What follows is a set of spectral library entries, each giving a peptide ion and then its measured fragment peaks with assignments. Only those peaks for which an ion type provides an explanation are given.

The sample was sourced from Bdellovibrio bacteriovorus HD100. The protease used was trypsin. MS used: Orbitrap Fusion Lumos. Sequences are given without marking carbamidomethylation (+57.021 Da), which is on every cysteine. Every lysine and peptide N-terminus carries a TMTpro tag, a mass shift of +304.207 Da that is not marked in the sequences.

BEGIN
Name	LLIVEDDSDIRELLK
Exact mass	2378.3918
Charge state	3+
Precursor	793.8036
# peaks
305.214 [98] intact tag, 390.303 [64] a1, 418.298 [309] b1, 451.319 [217] y1, 481.821 [33] y5++, 531.383 [284] b2, 538.361 [1000] y6++, 564.404 [87] y2
616.470 [27] a3, 639.391 [308] y8++, 644.467 [251] b3, 677.489 [56] y3, 696.904 [201] y9++, 743.535 [140] b4, 754.419 [60] y10++, 787.446 [35] b11++
787.800 [30] precursor-H2O+++, 806.535 [72] y4, 818.935 [29] y11++, 851.967 [26] b12++, 868.474 [82] y12++, 872.579 [55] b5, 925.015 [108] y13++, 981.558 [135] y14++
987.604 [93] b6, 1102.626 [132] b7, 1277.778 [28] y8, 1304.690 [236] b9, 1507.826 [30] y10, 1636.870 [51] y11, 1735.946 [78] y12, 1849.024 [53] y13
END
Assignment confidence: very high, 99%

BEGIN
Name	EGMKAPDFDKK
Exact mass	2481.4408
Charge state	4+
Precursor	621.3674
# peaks
305.213 [319] intact tag, 434.256 [204] b1, 442.312 [180] y2++, 451.320 [1000] y1, 527.812 [172] b4++, 563.329 [197] b5++, 573.359 [234] y4++, 669.371 [290] b7++
679.402 [178] y6++, 800.414 [179] b9++, 987.595 [94] y9-H2O++, 1357.791 [113] y6, 1428.815 [63] y7
END
Assignment confidence: very high, 99%